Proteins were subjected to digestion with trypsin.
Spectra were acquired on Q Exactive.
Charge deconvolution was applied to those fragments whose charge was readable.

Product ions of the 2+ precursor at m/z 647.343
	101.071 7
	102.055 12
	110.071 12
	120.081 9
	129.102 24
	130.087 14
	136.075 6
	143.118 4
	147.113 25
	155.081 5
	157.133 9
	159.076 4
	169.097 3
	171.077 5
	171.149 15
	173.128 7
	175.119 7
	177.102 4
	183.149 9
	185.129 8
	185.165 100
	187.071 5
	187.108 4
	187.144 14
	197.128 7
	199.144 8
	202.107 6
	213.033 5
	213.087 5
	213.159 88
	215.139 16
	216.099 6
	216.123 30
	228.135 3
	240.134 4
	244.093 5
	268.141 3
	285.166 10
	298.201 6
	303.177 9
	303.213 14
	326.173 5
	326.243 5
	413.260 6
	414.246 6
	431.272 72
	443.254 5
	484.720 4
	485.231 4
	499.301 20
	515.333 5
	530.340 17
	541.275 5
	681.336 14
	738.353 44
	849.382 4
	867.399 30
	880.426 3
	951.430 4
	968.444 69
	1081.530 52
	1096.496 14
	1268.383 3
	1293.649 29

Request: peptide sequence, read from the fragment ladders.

Precursor at m/z 647.343 and 2+, hence neutral mass 1292.671 Da.

Reading from the C-terminal end, the y series starts at water plus a proton (19.018):
y1 147.113: +128.095 = K
y2 303.213: +156.100 = R
y3 431.272: +128.059 = Q
y4 530.340: +99.068 = V
y5 681.336: +150.996 = C(+47.98)
y6 738.353: +57.017 = G
y7 867.399: +129.046 = E
y8 968.444: +101.045 = T
y9 1081.530: +113.086 = L/I
MH+ - last y ion: 212.15 = a gap that could be L/I + V

Reading the b ions from the N-terminus, with a proton (1.007) as the start:
b2 213.159: +212.152 = a gap that could be L/I + V
b3 326.243: +113.084 = L/I

Together the steps give <212.152>LTEGC(+47.98)VQRK, with each open stretch written as its mass. Mass does not tell L from I, so L stands for either.

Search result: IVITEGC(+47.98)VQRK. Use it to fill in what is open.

The gap of 212.152 is IV, calculated 212.152.
Peptide mass: 1292.676 Da (calculated).

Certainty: highly likely
Assignments: 185.17 [a(2)]; 213.16 [b(2)]; 431.27 [y(3)]; 968.44 [y(8)]; 1081.53 [y(9)]; 738.35 [y(6)]; 867.40 [y(7)]; 147.11 [y(1)]; 129.10 [y(1)-H2O]; 530.34 [y(4)]; 215.14 [internal-IT]; 303.21 [y(2)]; 187.14 [internal-IT-CO]; 681.34 [y(5)]; 130.09 [y(1)-NH3]; 102.06 [immonium E]; 285.17 [internal-QR]; 101.07 [immonium Q]; 197.13 [internal-IT-H2O]; 413.26 [y(3)-H2O]; 414.25 [y(3)-NH3]; 187.07 [internal-EG]; 326.24 [b(3)]; 159.08 [internal-EG-CO]; 849.38 [y(7)-H2O]; 228.14 [internal-VQ]